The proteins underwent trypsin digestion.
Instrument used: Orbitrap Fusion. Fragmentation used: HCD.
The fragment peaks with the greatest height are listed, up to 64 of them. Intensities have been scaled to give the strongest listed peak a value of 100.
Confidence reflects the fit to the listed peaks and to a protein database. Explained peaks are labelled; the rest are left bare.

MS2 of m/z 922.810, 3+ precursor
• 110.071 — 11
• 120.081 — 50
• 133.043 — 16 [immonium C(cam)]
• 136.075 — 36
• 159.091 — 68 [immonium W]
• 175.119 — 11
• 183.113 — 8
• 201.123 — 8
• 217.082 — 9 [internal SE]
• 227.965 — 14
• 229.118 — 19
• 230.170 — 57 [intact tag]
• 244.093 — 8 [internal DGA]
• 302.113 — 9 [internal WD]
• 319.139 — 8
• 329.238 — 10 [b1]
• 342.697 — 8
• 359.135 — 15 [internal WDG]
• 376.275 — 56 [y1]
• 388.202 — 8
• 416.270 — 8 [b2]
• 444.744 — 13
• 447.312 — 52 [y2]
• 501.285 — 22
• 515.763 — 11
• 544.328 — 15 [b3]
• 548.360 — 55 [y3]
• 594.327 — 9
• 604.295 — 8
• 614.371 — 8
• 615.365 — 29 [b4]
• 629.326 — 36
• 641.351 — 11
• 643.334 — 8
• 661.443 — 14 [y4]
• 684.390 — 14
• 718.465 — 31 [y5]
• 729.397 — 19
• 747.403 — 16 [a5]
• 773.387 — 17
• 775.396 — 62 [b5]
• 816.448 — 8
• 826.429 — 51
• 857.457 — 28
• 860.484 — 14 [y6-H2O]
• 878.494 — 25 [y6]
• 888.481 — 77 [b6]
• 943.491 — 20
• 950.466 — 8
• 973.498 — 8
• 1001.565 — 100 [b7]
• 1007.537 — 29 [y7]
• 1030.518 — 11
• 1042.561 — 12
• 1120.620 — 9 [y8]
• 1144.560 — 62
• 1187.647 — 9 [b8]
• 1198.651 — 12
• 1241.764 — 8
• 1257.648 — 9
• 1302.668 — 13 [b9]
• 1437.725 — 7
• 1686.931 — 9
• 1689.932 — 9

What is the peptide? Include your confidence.
(tmt)-VSQAC(cam)LLWDGASEIEC(cam)GLTAK(tmt)
Chance of being right: 99%

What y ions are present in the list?
y1, y2, y3, y4, y5, y6, y7 and y8.

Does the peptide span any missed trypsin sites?
It has none.

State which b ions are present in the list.
b1, b2, b3, b4, b5, b6, b7, b8 and b9.